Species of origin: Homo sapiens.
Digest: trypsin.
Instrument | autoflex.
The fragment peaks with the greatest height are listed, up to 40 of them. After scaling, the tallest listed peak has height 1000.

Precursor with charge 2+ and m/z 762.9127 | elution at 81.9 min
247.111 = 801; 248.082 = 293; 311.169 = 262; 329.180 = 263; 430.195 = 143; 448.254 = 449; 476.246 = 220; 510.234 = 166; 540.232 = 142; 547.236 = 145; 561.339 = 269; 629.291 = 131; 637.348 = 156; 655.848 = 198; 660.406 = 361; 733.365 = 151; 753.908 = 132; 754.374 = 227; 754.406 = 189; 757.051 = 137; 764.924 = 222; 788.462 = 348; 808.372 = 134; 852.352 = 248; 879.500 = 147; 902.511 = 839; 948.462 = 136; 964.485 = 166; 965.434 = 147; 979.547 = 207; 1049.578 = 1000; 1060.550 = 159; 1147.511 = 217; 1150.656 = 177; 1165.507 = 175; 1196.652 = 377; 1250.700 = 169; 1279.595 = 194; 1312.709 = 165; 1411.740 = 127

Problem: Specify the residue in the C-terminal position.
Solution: Lysine (K).

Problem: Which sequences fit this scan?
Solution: ITNFFNQVLMLGK
Probability: 99%

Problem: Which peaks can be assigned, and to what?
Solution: 311.169 = b3-H2O, 329.180 = b3, 448.254 = y4, 476.246 = b4, 510.234 = internal-TNFF, 561.339 = y5, 655.848 = y11++, 660.406 = y6, 753.908 = prec-H2O++, 754.406 = prec-NH3++, 788.462 = y7, 902.511 = y8, 964.485 = b8, 1049.578 = y9, 1060.550 = b9-NH3, 1196.652 = y10, 1411.740 = y12

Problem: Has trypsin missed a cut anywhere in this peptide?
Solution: No site was missed.